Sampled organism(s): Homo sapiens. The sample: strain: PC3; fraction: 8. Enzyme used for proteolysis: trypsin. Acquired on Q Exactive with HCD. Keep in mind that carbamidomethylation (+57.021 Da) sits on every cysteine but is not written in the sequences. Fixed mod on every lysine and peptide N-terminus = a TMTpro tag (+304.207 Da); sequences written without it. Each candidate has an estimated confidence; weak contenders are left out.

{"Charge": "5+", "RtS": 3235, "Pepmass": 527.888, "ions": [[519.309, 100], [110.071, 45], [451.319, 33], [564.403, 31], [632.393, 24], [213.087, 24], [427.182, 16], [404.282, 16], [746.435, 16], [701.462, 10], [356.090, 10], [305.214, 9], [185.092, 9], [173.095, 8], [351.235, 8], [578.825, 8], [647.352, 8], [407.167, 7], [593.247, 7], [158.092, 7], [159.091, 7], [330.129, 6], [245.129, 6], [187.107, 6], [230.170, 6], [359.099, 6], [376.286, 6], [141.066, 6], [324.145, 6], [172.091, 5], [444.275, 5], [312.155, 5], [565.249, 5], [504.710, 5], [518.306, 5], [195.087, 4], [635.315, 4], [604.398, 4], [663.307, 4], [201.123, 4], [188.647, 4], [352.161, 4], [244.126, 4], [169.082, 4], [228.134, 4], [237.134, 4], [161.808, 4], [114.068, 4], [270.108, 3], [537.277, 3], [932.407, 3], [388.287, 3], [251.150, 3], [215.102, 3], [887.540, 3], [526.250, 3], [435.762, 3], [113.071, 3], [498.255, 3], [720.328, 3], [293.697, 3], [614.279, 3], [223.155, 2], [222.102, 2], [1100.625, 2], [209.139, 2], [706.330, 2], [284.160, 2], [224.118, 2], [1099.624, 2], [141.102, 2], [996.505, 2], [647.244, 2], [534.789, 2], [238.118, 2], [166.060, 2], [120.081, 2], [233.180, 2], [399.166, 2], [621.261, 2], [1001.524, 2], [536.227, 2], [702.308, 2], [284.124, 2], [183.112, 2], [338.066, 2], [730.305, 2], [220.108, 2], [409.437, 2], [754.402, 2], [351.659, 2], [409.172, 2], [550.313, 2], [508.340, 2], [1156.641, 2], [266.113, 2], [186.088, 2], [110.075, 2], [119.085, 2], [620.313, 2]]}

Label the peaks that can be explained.
110.07 is imm H | 158.09 is internal NA-28 | 159.09 is imm W | 185.09 is internal PD-28 | 186.09 is internal NA | 187.11 is internal DV-28 | 195.09 is internal HG | 209.14 is internal VH-28 | 213.09 is internal PD | 215.10 is internal DV | 223.16 is internal HL-28 | 228.13 is internal IN | 237.13 is internal VH | 251.15 is internal HL | 270.11 is internal GPD | 284.12 is internal APD | 305.21 is tag ion | 312.16 is internal PDV | 324.15 is internal WH | 330.13 is internal DVD | 351.24 is y3^2 | 352.16 is internal DVH | 376.29 is a1 | 399.17 is internal PDW | 404.28 is b1 | 407.17 is internal HGPD | 427.18 is internal PDVD | 435.76 is y4-17^2 | 444.28 is y4^2 | 451.32 is y1 | 519.31 is b2 | 526.25 is internal PDVDV | 536.23 is internal PDWH | 550.31 is y6^2 | 564.40 is y2 | 578.83 is y7^2 | 604.40 is a3 | 632.39 is b3 | 647.35 is y8^2 | 663.31 is internal PDVDVH | 701.46 is y3 | 746.44 is b4 | 754.40 is y10^2 | 887.54 is y4 | 1099.62 is y6 | 1100.63 is y6 isotope | 1156.64 is y7

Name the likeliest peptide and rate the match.
VDINAPDVDVHGPDWHLK - almost certain, 99%

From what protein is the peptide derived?
Neuroblast differentiation-associated protein AHNAK (AHNAK, Q09666), residues 3584 to 3601.